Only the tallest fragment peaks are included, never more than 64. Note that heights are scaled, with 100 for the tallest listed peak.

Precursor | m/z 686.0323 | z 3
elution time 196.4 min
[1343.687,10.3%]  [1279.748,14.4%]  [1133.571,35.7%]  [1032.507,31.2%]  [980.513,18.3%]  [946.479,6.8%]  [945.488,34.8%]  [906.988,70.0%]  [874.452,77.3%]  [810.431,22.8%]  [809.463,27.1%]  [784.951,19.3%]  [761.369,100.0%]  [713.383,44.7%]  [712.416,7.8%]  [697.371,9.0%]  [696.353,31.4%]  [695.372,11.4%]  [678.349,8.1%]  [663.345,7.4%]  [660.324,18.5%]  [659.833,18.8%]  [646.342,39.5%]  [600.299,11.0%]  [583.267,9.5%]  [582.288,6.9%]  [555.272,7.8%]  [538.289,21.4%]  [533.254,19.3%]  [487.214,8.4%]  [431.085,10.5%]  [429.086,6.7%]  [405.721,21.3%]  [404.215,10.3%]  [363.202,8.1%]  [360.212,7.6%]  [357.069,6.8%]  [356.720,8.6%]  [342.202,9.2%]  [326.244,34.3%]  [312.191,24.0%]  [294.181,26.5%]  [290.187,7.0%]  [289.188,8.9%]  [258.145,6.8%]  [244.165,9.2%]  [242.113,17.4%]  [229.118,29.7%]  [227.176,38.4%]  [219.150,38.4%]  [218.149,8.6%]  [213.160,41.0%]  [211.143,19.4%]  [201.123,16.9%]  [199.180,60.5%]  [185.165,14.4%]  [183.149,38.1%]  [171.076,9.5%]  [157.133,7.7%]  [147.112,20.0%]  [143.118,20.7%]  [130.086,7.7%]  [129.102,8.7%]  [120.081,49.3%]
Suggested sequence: ILN(deam)NSGLPITSAIDLEDAAK
Confidence in the match: strong
Other possibilities: ILNN(deam)SGLPITSAIDLEDAAK (very weak)
Modifications: deamidation on N3; Theoretical neutral mass: 2055.0736 Da; Bonds covered: 16 of 19; Protein's organism: Homo sapiens; Order taken from the database: N4-G6
Annotation (top candidate): y(1)-H2O = 129.102, y(1)-NH3 = 130.086, y(1) = 147.112, LP-CO internal = 183.149, a(2) = 199.180, y(2)-NH3 = 201.123, LP internal = 211.143, y(2) = 218.149, b(2) = 227.176, LN(deam) internal = 229.118, SGL internal = 258.145, y(3) = 289.188, PIT-H2O internal = 294.181, PIT internal = 312.191, b(3) = 342.202, y(4) = 404.215, y(5) = 533.254, b(6)-H2O = 582.288, b(6)-NH3 = 583.267, b(6) = 600.299, y(6) = 646.342, y(13)-H2O^2 = 663.345, b(7)-H2O = 695.372, b(7)-NH3 = 696.353, b(7) = 713.383, y(7) = 761.369, b(8) = 810.431, y(8) = 874.452, y(9) = 945.488, y(10) = 1032.507, y(11) = 1133.571, y(13) = 1343.687

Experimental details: The sample was sourced from Homo sapiens. Sample conditions: material: colorectal tissue, microdissected cells (FFPE); clinical group: normal mucosa. Enzyme used for proteolysis: trypsin. Fragmentation mode: HCD.